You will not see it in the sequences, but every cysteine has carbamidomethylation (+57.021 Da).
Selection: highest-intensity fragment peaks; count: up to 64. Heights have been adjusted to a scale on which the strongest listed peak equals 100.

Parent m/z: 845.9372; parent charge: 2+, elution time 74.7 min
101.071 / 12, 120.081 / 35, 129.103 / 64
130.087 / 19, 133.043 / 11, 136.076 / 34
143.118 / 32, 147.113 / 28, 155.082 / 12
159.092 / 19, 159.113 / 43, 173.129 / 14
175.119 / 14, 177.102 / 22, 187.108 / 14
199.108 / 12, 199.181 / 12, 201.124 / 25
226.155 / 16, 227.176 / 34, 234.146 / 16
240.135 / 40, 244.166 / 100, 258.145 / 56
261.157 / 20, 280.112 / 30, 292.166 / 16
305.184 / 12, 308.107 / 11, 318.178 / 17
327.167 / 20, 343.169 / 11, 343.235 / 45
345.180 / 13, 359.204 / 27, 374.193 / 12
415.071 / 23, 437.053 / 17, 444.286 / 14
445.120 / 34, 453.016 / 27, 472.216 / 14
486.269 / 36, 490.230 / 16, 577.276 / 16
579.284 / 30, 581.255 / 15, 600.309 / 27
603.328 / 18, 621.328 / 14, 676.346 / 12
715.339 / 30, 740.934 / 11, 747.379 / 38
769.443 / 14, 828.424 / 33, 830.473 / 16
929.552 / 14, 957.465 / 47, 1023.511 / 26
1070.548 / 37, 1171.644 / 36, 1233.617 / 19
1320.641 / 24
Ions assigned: 129.103 y1-H2O, 258.145 b3, 957.465 y9, 240.135 b3-H2O, 1070.548 y10, 486.269 y5, 136.076 imm(Y), 828.424 y8, 715.339 y7, 147.113 y1, 600.309 y6, 201.124 b2, 1320.641 y12, 261.157 y2, 1233.617 y11, 130.087 y1-NH3, 318.178 y3, 621.328 b6, 173.129 a2, 345.180 internal SGLS
Proposed sequence: ISGLSYLELDNPAGNK
How sure: high
PTMs: none; Molecular formula: C74H119N19O26; Calculated monoisotopic mass: 1689.8574 Da; Precursor mass error: +1.5 ppm; Cleavages seen: 13 of 15; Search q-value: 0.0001; Protein: Complement component C7 (C7, P10643); Taxon: Homo sapiens; Precursor neutral mass: 1689.860 Da; Residues the ladder does not order: I1-S2, P12-A13

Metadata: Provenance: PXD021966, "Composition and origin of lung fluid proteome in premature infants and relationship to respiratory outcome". Sample: Homo sapiens. Sample details: material: blood plasma; clinical group: intubated premature infant with lung injury. Enzymatic digestion was performed using trypsin. Acquisition details: instrument Q Exactive, fragmentation HCD.